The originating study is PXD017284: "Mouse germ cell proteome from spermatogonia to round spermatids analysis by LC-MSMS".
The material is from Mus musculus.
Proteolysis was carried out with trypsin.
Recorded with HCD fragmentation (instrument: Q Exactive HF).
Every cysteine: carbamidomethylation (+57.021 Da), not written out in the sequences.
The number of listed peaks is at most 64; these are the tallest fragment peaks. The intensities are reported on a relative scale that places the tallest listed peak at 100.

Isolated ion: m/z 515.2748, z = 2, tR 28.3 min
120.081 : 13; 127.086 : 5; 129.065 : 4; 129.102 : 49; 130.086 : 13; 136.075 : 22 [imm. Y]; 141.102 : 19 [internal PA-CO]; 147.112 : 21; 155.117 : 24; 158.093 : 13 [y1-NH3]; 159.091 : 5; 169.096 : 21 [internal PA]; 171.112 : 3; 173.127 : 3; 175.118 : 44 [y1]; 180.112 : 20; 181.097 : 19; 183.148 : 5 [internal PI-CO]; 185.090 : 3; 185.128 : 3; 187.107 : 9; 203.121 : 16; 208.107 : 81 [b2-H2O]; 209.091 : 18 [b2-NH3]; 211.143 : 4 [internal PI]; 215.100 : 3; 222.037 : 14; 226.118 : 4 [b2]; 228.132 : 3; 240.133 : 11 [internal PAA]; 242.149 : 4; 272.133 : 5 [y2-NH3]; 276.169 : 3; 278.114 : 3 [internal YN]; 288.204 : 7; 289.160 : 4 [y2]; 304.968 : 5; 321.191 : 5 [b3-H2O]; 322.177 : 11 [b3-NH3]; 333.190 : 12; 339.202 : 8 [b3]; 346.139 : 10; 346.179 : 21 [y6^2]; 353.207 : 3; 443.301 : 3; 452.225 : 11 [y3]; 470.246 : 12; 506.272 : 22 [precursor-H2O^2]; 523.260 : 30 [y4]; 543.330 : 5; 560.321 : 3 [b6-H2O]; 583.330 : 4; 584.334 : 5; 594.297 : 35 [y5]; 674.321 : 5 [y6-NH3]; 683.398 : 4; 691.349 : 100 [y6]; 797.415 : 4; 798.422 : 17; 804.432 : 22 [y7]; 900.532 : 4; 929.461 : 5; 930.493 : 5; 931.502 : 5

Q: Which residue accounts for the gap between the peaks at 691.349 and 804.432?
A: Difference 113.083, in line with leucine or isoleucine (L/I) (residue mass 113.084).

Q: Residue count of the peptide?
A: Residues: 9.

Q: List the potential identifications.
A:
1) QPIPAAYNR [very high, 99%]

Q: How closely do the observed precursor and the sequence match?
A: Calculated m/z 515.2774 implies an error of -5.1 ppm.

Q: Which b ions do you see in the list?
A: b2 and b3.